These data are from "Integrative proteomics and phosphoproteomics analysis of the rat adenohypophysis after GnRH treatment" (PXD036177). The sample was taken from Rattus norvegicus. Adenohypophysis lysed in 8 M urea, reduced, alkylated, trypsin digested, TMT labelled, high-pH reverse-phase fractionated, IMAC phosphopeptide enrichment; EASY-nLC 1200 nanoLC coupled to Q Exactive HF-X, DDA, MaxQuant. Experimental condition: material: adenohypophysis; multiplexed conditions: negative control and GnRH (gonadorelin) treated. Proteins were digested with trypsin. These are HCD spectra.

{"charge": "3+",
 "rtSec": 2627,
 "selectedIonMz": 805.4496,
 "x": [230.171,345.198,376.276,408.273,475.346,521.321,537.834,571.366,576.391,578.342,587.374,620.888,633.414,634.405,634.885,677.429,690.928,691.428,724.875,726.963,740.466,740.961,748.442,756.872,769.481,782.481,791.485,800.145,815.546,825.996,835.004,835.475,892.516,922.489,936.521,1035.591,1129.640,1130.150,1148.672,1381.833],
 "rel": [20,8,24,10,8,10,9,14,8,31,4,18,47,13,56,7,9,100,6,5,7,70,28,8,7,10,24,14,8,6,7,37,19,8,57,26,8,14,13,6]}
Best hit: [TMT6plex]-LLDPEDVDVDK[TMT6plex]PDEK[TMT6plex] (about even, 60%)
Fragment ions: 376.276 is y1 | 230.171 is tag ion | 571.366 is b3 | 537.834 is y5(2+) | 922.489 is y12(2+)